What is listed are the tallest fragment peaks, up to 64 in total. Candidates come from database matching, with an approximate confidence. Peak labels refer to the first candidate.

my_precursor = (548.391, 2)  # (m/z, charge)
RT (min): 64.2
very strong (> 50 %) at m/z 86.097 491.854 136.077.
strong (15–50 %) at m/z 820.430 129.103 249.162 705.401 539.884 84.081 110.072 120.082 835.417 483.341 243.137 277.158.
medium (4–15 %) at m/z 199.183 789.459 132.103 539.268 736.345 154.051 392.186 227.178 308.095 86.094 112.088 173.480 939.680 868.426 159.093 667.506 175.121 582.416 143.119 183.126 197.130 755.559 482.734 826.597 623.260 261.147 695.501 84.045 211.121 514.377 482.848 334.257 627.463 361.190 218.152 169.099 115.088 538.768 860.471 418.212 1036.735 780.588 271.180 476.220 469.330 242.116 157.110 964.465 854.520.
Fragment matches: y1 132.103, y4 514.377, y5 627.463, y6 755.559, y8 939.680, b4 469.330, b5 582.416, b6 695.501, b8++ 482.848, y2-NH3 271.180, b2-NH3 211.121, a6 667.506, p-NH3++ 539.884, immonium K-NH3 84.081, immonium L/I 86.097, immonium R-NH3 112.088
Assignment: RALKLIIRL
Reliability: 99%
Modified residues: none | Elemental formula: C51H98N16O10 | Calculated monoisotopic mass: 1094.7652 Da | Cleavages seen: 6 of 8 | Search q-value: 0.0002 | Protein match: Reticulon-3 (RTN3, O95197) | Protein's organism: Homo sapiens | Neutral mass: 1094.767 Da | Order not fixed by the main ion series: A2-L3, I7-R8

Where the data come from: Sample species: Homo sapiens. Sample conditions: run type: fraction series; strain: SK-N-MC expressing HLA-A*02:01; material: cells; health: Ewing sarcoma; treatment: interferon gamma; dose: 100 IU/mL; time: 24 h; extract: HLA class I peptides (bb7.2 immunoprecipitation); fraction: 9. Digestion: none; peptides measured without protease treatment. Spectra were acquired by HCD fragmentation; the instrument was Orbitrap Fusion.